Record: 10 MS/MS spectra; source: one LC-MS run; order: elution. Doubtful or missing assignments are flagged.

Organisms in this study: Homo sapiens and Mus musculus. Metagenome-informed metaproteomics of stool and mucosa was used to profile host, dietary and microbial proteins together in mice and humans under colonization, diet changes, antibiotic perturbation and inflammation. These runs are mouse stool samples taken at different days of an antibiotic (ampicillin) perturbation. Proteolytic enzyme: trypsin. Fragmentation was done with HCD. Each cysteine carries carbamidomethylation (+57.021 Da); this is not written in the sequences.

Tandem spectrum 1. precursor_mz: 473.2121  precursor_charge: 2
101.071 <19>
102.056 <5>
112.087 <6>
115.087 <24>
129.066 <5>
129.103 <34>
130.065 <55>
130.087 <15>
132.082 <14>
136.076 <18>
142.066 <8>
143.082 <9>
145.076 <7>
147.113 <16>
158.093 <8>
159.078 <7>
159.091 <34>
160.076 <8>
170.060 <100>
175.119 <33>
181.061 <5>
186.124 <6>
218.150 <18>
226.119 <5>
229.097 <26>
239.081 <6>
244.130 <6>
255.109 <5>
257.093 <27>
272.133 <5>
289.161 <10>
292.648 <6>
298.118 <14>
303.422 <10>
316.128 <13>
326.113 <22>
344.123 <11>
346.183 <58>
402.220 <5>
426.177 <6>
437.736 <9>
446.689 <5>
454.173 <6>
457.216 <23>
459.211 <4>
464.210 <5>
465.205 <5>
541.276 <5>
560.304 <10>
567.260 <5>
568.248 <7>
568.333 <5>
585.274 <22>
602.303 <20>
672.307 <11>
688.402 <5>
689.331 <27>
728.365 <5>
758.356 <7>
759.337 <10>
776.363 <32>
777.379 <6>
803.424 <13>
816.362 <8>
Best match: no reliable match
Measured neutral mass: 944.410 Da

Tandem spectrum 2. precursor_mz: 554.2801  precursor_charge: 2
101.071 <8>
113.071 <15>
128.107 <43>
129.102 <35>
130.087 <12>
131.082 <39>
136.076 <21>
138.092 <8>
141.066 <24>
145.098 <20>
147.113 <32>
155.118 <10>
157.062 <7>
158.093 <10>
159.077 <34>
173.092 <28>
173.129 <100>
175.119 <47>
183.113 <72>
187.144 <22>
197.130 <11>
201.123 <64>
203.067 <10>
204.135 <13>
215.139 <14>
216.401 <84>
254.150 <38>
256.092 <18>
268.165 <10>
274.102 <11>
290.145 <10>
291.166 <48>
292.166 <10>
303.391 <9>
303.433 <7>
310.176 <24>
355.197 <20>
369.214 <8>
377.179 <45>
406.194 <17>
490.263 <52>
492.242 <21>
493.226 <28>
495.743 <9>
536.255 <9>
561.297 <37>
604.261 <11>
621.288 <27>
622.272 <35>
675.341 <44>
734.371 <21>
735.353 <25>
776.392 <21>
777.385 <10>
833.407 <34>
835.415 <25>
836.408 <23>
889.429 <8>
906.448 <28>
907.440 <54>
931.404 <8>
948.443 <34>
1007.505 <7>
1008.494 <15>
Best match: VTATIESN[Deamidated]SGK
Match probability: 99%
Elemental formula: C45H78N12O20
Intensity explained: 40%
Measured neutral mass: 1106.546 Da
Peak labels:
101.071 <8> unassigned
113.071 <15> unassigned
128.107 <43> unassigned
129.102 <35> y1-H2O
130.087 <12> y1-NH3
131.082 <39> unassigned
136.076 <21> unassigned
138.092 <8> unassigned
141.066 <24> unassigned
145.098 <20> unassigned
147.113 <32> y1
155.118 <10> unassigned
157.062 <7> unassigned
158.093 <10> unassigned
159.077 <34> unassigned
173.092 <28> unassigned
173.129 <100> a2
175.119 <47> unassigned
183.113 <72> b2-H2O
187.144 <22> unassigned
197.130 <11> unassigned
201.123 <64> b2
203.067 <10> unassigned
204.135 <13> y2
215.139 <14> unassigned
216.401 <84> unassigned
254.150 <38> b3-H2O
256.092 <18> unassigned
268.165 <10> unassigned
274.102 <11> unassigned
290.145 <10> unassigned
291.166 <48> y3
292.166 <10> unassigned
303.391 <9> unassigned
303.433 <7> unassigned
310.176 <24> unassigned
355.197 <20> b4-H2O
369.214 <8> unassigned
377.179 <45> unassigned
406.194 <17> y4
490.263 <52> unassigned
492.242 <21> unassigned
493.226 <28> y5
495.743 <9> y10-H2O++
536.255 <9> unassigned
561.297 <37> unassigned
604.261 <11> y6-H2O
621.288 <27> unassigned
622.272 <35> y6
675.341 <44> unassigned
734.371 <21> unassigned
735.353 <25> y7
776.392 <21> unassigned
777.385 <10> unassigned
833.407 <34> unassigned
835.415 <25> unassigned
836.408 <23> y8
889.429 <8> y9-H2O
906.448 <28> unassigned
907.440 <54> y9
931.404 <8> unassigned
948.443 <34> unassigned
1007.505 <7> unassigned
1008.494 <15> y10

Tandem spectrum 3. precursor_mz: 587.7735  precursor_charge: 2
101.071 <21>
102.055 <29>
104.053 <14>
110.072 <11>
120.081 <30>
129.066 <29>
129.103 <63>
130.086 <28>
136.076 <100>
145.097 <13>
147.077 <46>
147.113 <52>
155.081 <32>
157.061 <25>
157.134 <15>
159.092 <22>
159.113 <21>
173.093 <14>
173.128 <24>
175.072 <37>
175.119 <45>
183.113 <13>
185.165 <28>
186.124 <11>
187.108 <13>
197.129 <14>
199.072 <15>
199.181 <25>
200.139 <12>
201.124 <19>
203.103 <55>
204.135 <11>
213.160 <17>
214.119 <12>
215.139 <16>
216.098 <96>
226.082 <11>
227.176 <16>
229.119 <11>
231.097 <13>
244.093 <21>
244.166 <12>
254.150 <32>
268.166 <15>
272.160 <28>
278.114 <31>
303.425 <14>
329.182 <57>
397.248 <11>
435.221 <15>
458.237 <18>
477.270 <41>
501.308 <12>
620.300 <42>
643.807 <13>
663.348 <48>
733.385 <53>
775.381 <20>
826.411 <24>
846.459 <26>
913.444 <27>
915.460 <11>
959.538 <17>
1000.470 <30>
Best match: SSSSYWGSSVK
Match probability: 99%
Elemental formula: C51H75N13O19
Intensity explained: 33%
Measured neutral mass: 1173.532 Da
Specificity: one end was not made by the enzyme
Peak labels:
101.071 <21> unassigned
102.055 <29> unassigned
104.053 <14> unassigned
110.072 <11> unassigned
120.081 <30> unassigned
129.066 <29> unassigned
129.103 <63> y1-H2O
130.086 <28> y1-NH3
136.076 <100> imm(Y)
145.097 <13> unassigned
147.077 <46> a2
147.113 <52> y1
155.081 <32> unassigned
157.061 <25> b2-H2O
157.134 <15> unassigned
159.092 <22> imm(W)
159.113 <21> unassigned
173.093 <14> unassigned
173.128 <24> unassigned
175.072 <37> b2
175.119 <45> unassigned
183.113 <13> unassigned
185.165 <28> unassigned
186.124 <11> unassigned
187.108 <13> unassigned
197.129 <14> unassigned
199.072 <15> unassigned
199.181 <25> unassigned
200.139 <12> unassigned
201.124 <19> unassigned
203.103 <55> unassigned
204.135 <11> unassigned
213.160 <17> unassigned
214.119 <12> unassigned
215.139 <16> unassigned
216.098 <96> unassigned
226.082 <11> unassigned
227.176 <16> unassigned
229.119 <11> unassigned
231.097 <13> unassigned
244.093 <21> b3-H2O
244.166 <12> unassigned
254.150 <32> unassigned
268.166 <15> unassigned
272.160 <28> unassigned
278.114 <31> unassigned
303.425 <14> unassigned
329.182 <57> unassigned
397.248 <11> unassigned
435.221 <15> unassigned
458.237 <18> unassigned
477.270 <41> y5
501.308 <12> unassigned
620.300 <42> unassigned
643.807 <13> unassigned
663.348 <48> y6
733.385 <53> unassigned
775.381 <20> unassigned
826.411 <24> y7
846.459 <26> unassigned
913.444 <27> y8
915.460 <11> unassigned
959.538 <17> unassigned
1000.470 <30> y9

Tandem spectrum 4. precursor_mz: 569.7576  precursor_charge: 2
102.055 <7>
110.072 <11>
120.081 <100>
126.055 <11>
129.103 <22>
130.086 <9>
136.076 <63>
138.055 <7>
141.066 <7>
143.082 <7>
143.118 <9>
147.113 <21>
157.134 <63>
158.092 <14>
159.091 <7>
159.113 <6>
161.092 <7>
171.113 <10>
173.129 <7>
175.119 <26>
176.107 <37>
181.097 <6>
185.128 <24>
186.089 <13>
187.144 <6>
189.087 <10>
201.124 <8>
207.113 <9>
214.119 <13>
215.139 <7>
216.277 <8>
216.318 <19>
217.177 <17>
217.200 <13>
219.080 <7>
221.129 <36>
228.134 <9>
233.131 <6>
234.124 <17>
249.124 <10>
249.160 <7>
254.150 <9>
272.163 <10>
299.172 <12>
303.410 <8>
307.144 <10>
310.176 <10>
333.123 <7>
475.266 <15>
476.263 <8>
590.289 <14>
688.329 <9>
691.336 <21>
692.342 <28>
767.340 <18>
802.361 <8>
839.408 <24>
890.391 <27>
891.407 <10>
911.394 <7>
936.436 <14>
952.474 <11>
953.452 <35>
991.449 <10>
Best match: FTSDGSSFYK
Match probability: 80%
Not ruled out: another sequence or form (20%)
Measured neutral mass: 1137.501 Da
Peak labels:
102.055 <7> unassigned
110.072 <11> unassigned
120.081 <100> imm(F)
126.055 <11> unassigned
129.103 <22> y1-H2O
130.086 <9> y1-NH3
136.076 <63> imm(Y)
138.055 <7> unassigned
141.066 <7> unassigned
143.082 <7> unassigned
143.118 <9> unassigned
147.113 <21> y1
157.134 <63> unassigned
158.092 <14> unassigned
159.091 <7> unassigned
159.113 <6> unassigned
161.092 <7> unassigned
171.113 <10> unassigned
173.129 <7> unassigned
175.119 <26> unassigned
176.107 <37> unassigned
181.097 <6> unassigned
185.128 <24> unassigned
186.089 <13> unassigned
187.144 <6> unassigned
189.087 <10> unassigned
201.124 <8> unassigned
207.113 <9> unassigned
214.119 <13> unassigned
215.139 <7> unassigned
216.277 <8> unassigned
216.318 <19> unassigned
217.177 <17> unassigned
217.200 <13> unassigned
219.080 <7> unassigned
221.129 <36> a2
228.134 <9> unassigned
233.131 <6> unassigned
234.124 <17> unassigned
249.124 <10> b2
249.160 <7> unassigned
254.150 <9> unassigned
272.163 <10> unassigned
299.172 <12> unassigned
303.410 <8> unassigned
307.144 <10> unassigned
310.176 <10> y2
333.123 <7> unassigned
475.266 <15> unassigned
476.263 <8> unassigned
590.289 <14> unassigned
688.329 <9> y6
691.336 <21> unassigned
692.342 <28> unassigned
767.340 <18> unassigned
802.361 <8> unassigned
839.408 <24> unassigned
890.391 <27> y8
891.407 <10> unassigned
911.394 <7> unassigned
936.436 <14> unassigned
952.474 <11> unassigned
953.452 <35> unassigned
991.449 <10> unassigned

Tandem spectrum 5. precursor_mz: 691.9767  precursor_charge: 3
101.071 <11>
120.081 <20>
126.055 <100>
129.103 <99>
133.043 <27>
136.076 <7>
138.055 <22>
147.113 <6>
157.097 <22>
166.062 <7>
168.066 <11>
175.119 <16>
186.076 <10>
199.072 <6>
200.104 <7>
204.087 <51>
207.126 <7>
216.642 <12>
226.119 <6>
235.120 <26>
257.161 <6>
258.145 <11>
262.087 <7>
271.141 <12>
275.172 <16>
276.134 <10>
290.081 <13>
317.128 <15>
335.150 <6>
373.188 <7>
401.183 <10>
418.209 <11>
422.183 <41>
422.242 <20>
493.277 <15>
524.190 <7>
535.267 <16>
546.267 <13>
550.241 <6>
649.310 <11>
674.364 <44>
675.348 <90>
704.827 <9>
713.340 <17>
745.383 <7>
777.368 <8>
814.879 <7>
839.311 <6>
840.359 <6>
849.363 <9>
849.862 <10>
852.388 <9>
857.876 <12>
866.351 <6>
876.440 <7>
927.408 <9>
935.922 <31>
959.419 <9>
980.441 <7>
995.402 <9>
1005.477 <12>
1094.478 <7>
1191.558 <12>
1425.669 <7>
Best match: no confident match
Measured neutral mass: 2072.908 Da

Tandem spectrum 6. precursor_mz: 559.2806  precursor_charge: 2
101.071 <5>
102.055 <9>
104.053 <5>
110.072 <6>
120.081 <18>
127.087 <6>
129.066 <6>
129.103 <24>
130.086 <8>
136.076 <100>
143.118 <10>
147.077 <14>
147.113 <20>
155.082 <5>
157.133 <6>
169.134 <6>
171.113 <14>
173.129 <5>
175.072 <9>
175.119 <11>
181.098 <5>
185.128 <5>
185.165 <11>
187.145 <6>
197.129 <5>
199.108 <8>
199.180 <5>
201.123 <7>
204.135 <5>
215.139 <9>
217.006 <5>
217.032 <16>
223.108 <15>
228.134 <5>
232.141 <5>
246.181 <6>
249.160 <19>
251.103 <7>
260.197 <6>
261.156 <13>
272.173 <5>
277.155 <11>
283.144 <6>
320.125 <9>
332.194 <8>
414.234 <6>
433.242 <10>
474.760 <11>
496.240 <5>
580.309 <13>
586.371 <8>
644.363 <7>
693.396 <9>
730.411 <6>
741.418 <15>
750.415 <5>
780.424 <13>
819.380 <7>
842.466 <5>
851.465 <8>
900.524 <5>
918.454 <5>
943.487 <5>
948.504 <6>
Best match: SSYSLFTANK
Match probability: 99%
Elemental formula: C50H76N12O17
Intensity explained: 43%
Measured neutral mass: 1116.547 Da
Specificity: one end was not made by the enzyme
Peak labels:
101.071 <5> unassigned
102.055 <9> unassigned
104.053 <5> unassigned
110.072 <6> unassigned
120.081 <18> imm(F)
127.087 <6> unassigned
129.066 <6> unassigned
129.103 <24> y1-H2O
130.086 <8> y1-NH3
136.076 <100> imm(Y)
143.118 <10> unassigned
147.077 <14> a2
147.113 <20> y1
155.082 <5> unassigned
157.133 <6> unassigned
169.134 <6> unassigned
171.113 <14> unassigned
173.129 <5> unassigned
175.072 <9> b2
175.119 <11> unassigned
181.098 <5> unassigned
185.128 <5> unassigned
185.165 <11> unassigned
187.145 <6> unassigned
197.129 <5> unassigned
199.108 <8> unassigned
199.180 <5> unassigned
201.123 <7> unassigned
204.135 <5> unassigned
215.139 <9> unassigned
217.006 <5> unassigned
217.032 <16> unassigned
223.108 <15> unassigned
228.134 <5> unassigned
232.141 <5> unassigned
246.181 <6> unassigned
249.160 <19> unassigned
251.103 <7> unassigned
260.197 <6> unassigned
261.156 <13> y2
272.173 <5> unassigned
277.155 <11> unassigned
283.144 <6> unassigned
320.125 <9> b3-H2O
332.194 <8> y3
414.234 <6> unassigned
433.242 <10> y4
474.760 <11> unassigned
496.240 <5> unassigned
580.309 <13> y5
586.371 <8> unassigned
644.363 <7> unassigned
693.396 <9> y6
730.411 <6> unassigned
741.418 <15> unassigned
750.415 <5> unassigned
780.424 <13> y7
819.380 <7> unassigned
842.466 <5> unassigned
851.465 <8> unassigned
900.524 <5> unassigned
918.454 <5> unassigned
943.487 <5> y8
948.504 <6> unassigned

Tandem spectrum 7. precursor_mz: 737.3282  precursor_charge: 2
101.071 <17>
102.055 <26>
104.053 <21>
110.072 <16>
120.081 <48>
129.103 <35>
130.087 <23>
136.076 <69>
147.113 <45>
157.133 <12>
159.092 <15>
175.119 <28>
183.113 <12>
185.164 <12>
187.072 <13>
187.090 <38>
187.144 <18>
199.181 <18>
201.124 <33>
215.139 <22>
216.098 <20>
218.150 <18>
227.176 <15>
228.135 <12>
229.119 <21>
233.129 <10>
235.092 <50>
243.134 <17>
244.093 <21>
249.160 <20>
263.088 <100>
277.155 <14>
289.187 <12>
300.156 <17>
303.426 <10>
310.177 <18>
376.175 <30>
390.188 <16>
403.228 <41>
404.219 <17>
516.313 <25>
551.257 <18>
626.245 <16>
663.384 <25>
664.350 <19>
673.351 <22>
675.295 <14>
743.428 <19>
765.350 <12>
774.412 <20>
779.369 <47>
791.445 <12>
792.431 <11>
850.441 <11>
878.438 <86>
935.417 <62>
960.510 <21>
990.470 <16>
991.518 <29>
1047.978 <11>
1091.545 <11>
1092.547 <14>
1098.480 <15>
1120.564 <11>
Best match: MMLYPYSYDYK
Match probability: 99%
Elemental formula: C70H96N12O19S2
Intensity explained: 32%
Measured neutral mass: 1472.642 Da
Specificity: one end was not made by the enzyme
Peak labels:
101.071 <17> unassigned
102.055 <26> unassigned
104.053 <21> imm(M)
110.072 <16> unassigned
120.081 <48> unassigned
129.103 <35> y1-H2O
130.087 <23> y1-NH3
136.076 <69> imm(Y)
147.113 <45> y1
157.133 <12> unassigned
159.092 <15> unassigned
175.119 <28> unassigned
183.113 <12> unassigned
185.164 <12> unassigned
187.072 <13> unassigned
187.090 <38> unassigned
187.144 <18> unassigned
199.181 <18> unassigned
201.124 <33> unassigned
215.139 <22> unassigned
216.098 <20> unassigned
218.150 <18> unassigned
227.176 <15> unassigned
228.135 <12> unassigned
229.119 <21> unassigned
233.129 <10> unassigned
235.092 <50> a2
243.134 <17> unassigned
244.093 <21> unassigned
249.160 <20> unassigned
263.088 <100> b2
277.155 <14> unassigned
289.187 <12> unassigned
300.156 <17> unassigned
303.426 <10> unassigned
310.177 <18> y2
376.175 <30> b3
390.188 <16> unassigned
403.228 <41> unassigned
404.219 <17> unassigned
516.313 <25> unassigned
551.257 <18> unassigned
626.245 <16> int PYSYD
663.384 <25> unassigned
664.350 <19> unassigned
673.351 <22> unassigned
675.295 <14> y5
743.428 <19> unassigned
765.350 <12> unassigned
774.412 <20> unassigned
779.369 <47> unassigned
791.445 <12> unassigned
792.431 <11> unassigned
850.441 <11> unassigned
878.438 <86> unassigned
935.417 <62> y7
960.510 <21> unassigned
990.470 <16> unassigned
991.518 <29> unassigned
1047.978 <11> unassigned
1091.545 <11> unassigned
1092.547 <14> unassigned
1098.480 <15> y8
1120.564 <11> unassigned

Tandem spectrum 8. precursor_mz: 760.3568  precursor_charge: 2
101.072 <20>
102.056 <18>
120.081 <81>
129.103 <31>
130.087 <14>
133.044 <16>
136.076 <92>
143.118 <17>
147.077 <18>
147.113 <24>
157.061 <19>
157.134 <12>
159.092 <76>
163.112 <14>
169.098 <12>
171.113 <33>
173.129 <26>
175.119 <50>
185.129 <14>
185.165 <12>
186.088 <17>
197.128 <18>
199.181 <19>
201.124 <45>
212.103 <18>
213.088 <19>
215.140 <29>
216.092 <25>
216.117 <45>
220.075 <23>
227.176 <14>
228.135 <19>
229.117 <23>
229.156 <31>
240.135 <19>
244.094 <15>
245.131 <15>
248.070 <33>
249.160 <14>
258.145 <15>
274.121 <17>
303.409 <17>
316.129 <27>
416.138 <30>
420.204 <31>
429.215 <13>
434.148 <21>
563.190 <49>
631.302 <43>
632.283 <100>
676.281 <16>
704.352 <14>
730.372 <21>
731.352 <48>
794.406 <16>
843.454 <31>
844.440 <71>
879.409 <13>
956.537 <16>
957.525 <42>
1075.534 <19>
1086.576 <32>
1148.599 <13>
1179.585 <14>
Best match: CSWEILVPN[Deamidated]MNR
Match probability: 90%
Not ruled out: CSWEILVPNMN[Deamidated]R (10%)
The fragments leave the site open.
Elemental formula: C65H102N18O20S2
Intensity explained: 38%
Measured neutral mass: 1518.699 Da
Peak labels for the first candidate:
101.072 <20> unassigned
102.056 <18> imm(E)
120.081 <81> unassigned
129.103 <31> unassigned
130.087 <14> unassigned
133.044 <16> a1
136.076 <92> unassigned
143.118 <17> unassigned
147.077 <18> unassigned
147.113 <24> unassigned
157.061 <19> unassigned
157.134 <12> unassigned
159.092 <76> imm(W)
163.112 <14> unassigned
169.098 <12> unassigned
171.113 <33> unassigned
173.129 <26> unassigned
175.119 <50> y1
185.129 <14> unassigned
185.165 <12> unassigned
186.088 <17> unassigned
197.128 <18> unassigned
199.181 <19> unassigned
201.124 <45> unassigned
212.103 <18> unassigned
213.088 <19> unassigned
215.140 <29> unassigned
216.092 <25> unassigned
216.117 <45> unassigned
220.075 <23> a2
227.176 <14> unassigned
228.135 <19> unassigned
229.117 <23> unassigned
229.156 <31> unassigned
240.135 <19> unassigned
244.094 <15> unassigned
245.131 <15> unassigned
248.070 <33> b2
249.160 <14> unassigned
258.145 <15> unassigned
274.121 <17> unassigned
303.409 <17> unassigned
316.129 <27> unassigned
416.138 <30> b3-H2O
420.204 <31> y3
429.215 <13> int WEI
434.148 <21> b3
563.190 <49> b4
631.302 <43> unassigned
632.283 <100> y5
676.281 <16> b5
704.352 <14> unassigned
730.372 <21> unassigned
731.352 <48> y6
794.406 <16> unassigned
843.454 <31> unassigned
844.440 <71> y7
879.409 <13> unassigned
956.537 <16> unassigned
957.525 <42> y8
1075.534 <19> unassigned
1086.576 <32> y9
1148.599 <13> unassigned
1179.585 <14> unassigned

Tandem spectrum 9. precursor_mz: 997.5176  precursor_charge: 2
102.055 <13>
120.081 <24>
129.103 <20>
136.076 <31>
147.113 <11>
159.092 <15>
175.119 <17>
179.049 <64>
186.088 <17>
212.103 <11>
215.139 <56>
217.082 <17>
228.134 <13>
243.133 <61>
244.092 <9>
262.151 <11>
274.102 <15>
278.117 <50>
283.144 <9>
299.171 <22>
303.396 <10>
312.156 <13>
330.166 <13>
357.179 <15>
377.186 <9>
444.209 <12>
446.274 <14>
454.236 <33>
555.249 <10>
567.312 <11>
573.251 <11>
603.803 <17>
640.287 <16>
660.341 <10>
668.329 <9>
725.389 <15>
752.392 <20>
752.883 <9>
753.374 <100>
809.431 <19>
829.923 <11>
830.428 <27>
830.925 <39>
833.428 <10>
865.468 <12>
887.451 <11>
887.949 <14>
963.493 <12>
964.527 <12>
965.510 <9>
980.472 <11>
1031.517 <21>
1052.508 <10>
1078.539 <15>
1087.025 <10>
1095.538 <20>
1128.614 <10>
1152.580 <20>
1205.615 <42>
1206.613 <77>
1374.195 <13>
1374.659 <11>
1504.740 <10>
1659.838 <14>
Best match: AVMHSNIPLDQLGQIVVC
Match probability: 99%
Elemental formula: C86H144N24O26S2
Intensity explained: 37%
Measured neutral mass: 1993.021 Da
Specificity: one end was not made by the enzyme
Peak labels:
102.055 <13> unassigned
120.081 <24> unassigned
129.103 <20> unassigned
136.076 <31> unassigned
147.113 <11> unassigned
159.092 <15> unassigned
175.119 <17> unassigned
179.049 <64> y1
186.088 <17> unassigned
212.103 <11> unassigned
215.139 <56> unassigned
217.082 <17> unassigned
228.134 <13> unassigned
243.133 <61> unassigned
244.092 <9> unassigned
262.151 <11> unassigned
274.102 <15> unassigned
278.117 <50> y2
283.144 <9> unassigned
299.171 <22> int QLG
303.396 <10> unassigned
312.156 <13> unassigned
330.166 <13> unassigned
357.179 <15> int LDQ
377.186 <9> y3
444.209 <12> unassigned
446.274 <14> unassigned
454.236 <33> unassigned
555.249 <10> unassigned
567.312 <11> int PLDQL
573.251 <11> unassigned
603.803 <17> b11++
640.287 <16> b6
660.341 <10> b12++
668.329 <9> unassigned
725.389 <15> unassigned
752.392 <20> unassigned
752.883 <9> b14++
753.374 <100> b7
809.431 <19> b15++
829.923 <11> unassigned
830.428 <27> unassigned
830.925 <39> unassigned
833.428 <10> unassigned
865.468 <12> unassigned
887.451 <11> unassigned
887.949 <14> unassigned
963.493 <12> b9
964.527 <12> unassigned
965.510 <9> unassigned
980.472 <11> unassigned
1031.517 <21> y9
1052.508 <10> unassigned
1078.539 <15> b10
1087.025 <10> unassigned
1095.538 <20> unassigned
1128.614 <10> unassigned
1152.580 <20> unassigned
1205.615 <42> unassigned
1206.613 <77> b11
1374.195 <13> unassigned
1374.659 <11> unassigned
1504.740 <10> b14
1659.838 <14> unassigned

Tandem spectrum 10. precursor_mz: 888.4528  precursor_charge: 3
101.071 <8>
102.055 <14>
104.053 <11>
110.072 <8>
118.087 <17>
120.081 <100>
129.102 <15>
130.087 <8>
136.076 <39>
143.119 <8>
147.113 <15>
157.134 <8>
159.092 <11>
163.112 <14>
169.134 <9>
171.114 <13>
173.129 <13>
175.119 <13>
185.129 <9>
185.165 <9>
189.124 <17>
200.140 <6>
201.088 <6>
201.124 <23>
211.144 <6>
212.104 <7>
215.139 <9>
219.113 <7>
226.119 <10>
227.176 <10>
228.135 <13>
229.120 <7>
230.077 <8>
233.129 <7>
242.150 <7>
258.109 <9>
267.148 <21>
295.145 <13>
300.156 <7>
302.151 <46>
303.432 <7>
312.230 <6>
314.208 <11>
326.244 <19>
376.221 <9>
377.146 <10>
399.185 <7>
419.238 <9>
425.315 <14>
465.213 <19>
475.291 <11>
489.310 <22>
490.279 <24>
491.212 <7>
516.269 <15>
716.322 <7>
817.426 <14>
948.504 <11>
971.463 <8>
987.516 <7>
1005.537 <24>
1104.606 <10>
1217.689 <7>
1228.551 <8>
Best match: FFSPYTEVQEFAIVPLHAAPTEAV
Match probability: 90%
Elemental formula: C127H183N27O36
Intensity explained: 42%
Measured neutral mass: 2662.337 Da
Specificity: one end was not made by the enzyme
Peak labels:
101.071 <8> imm(Q)
102.055 <14> imm(E)
104.053 <11> unassigned
110.072 <8> imm(H)
118.087 <17> y1
120.081 <100> imm(F)
129.102 <15> unassigned
130.087 <8> unassigned
136.076 <39> imm(Y)
143.119 <8> unassigned
147.113 <15> unassigned
157.134 <8> unassigned
159.092 <11> unassigned
163.112 <14> unassigned
169.134 <9> unassigned
171.114 <13> y2-H2O
173.129 <13> unassigned
175.119 <13> unassigned
185.129 <9> unassigned
185.165 <9> unassigned
189.124 <17> y2
200.140 <6> unassigned
201.088 <6> unassigned
201.124 <23> unassigned
211.144 <6> unassigned
212.104 <7> unassigned
215.139 <9> unassigned
219.113 <7> unassigned
226.119 <10> unassigned
227.176 <10> unassigned
228.135 <13> unassigned
229.120 <7> unassigned
230.077 <8> unassigned
233.129 <7> unassigned
242.150 <7> unassigned
258.109 <9> unassigned
267.148 <21> a2
295.145 <13> b2
300.156 <7> y3-H2O
302.151 <46> unassigned
303.432 <7> unassigned
312.230 <6> unassigned
314.208 <11> unassigned
326.244 <19> unassigned
376.221 <9> unassigned
377.146 <10> unassigned
399.185 <7> int APTE
419.238 <9> int PLHA
425.315 <14> unassigned
465.213 <19> unassigned
475.291 <11> unassigned
489.310 <22> unassigned
490.279 <24> int PLHAA
491.212 <7> int PYTE
516.269 <15> y5
716.322 <7> unassigned
817.426 <14> unassigned
948.504 <11> unassigned
971.463 <8> unassigned
987.516 <7> unassigned
1005.537 <24> y10
1104.606 <10> y11
1217.689 <7> y12
1228.551 <8> b10